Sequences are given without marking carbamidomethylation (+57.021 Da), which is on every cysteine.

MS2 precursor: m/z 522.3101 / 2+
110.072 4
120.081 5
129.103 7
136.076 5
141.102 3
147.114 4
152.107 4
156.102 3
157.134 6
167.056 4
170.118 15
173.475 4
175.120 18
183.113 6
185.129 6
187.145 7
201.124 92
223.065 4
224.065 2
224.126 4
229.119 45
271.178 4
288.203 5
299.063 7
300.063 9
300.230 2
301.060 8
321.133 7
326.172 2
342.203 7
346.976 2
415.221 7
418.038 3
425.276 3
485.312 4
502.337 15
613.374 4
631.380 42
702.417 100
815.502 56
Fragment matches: y5 at 702.42, a2 at 201.12, y6 at 815.50, b2 at 229.12, y4 at 631.38, y1 at 175.12, y3 at 502.34, internal AEK(hib) at 415.22, b3 at 342.20, internal LA at 185.13, internal LA-CO at 157.13, y2 at 288.20, y4-H2O at 613.37, y2-NH3 at 271.18, y3-NH3 at 485.31
Sequences that fit:
* DLLAEK(hib)IR - 90%
Modifications: hydroxyisobutyrylation on K6
Chemical formula: C46H82N12O15
Calculated mass: 1042.6023 Da
Explained intensity: 77%
Bond coverage: 6 of 7
Protein match: Guanine nucleotide-binding protein G(z) subunit alpha (Gnaz, O70443)
Residues: 273-280

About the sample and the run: Sample origin: Mus musculus. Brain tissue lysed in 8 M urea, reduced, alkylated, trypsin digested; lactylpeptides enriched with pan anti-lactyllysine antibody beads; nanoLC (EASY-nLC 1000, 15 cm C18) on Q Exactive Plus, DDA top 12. Peptides were produced with trypsin as the protease. The fragmentation method was HCD, and the measurements were made on Q Exactive Plus.